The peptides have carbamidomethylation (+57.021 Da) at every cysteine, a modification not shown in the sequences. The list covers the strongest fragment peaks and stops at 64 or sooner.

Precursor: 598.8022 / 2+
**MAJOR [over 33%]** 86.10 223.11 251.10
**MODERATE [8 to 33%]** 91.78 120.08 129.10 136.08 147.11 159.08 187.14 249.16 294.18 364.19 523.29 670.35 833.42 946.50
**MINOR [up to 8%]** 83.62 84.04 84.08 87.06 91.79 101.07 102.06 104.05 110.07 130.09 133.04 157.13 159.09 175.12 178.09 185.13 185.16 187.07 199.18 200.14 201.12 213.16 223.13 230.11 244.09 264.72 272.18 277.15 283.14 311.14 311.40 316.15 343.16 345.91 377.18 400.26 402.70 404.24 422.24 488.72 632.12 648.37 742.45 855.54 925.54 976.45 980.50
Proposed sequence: SYLYFTQFK
Reliability: firm
Molecular formula: C60H81N11O15
Monoisotopic mass: 1195.5914 Da
Precursor mass error: -1.3 ppm
Share of listed intensity explained: 70%
Bonds covered: 7 of 8
Protein: Myeloid-derived growth factor (Mydgf, Q9CPT4)
Position in protein: 94-102
Organism: Mus musculus
Observed mass: 1195.590 Da
Fragment assignments: immonium Q-NH3 at 84.04; immonium K-NH3 at 84.08; immonium L/I at 86.10; immonium Q at 101.07; immonium F at 120.08; y1-H2O at 129.10; y1-NH3 at 130.09; immonium Y at 136.08; y1 at 147.11; a2 at 223.11; int. TQ at 230.11; b2 at 251.10; y2-NH3 at 277.15; int. YF-CO at 283.14; y2 at 294.18; int. YF at 311.14; b3 at 364.19; int. FTQ at 377.18; y3 at 422.24; y4 at 523.29; y5 at 670.35; y6 at 833.42; y7 at 946.50

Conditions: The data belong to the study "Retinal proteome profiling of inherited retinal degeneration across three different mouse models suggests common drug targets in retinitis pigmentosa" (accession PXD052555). The sample was prepared from Mus musculus. Conditions of this sample: material: retina; genotype: Pde6b rd10 homozygous; health: retinitis pigmentosa model; time: postnatal day 38; setting: dark rearing to postnatal day 28, then cyclic light rearing for 9 days; sex: male. Proteins were digested with trypsin. Acquired on Q Exactive with HCD.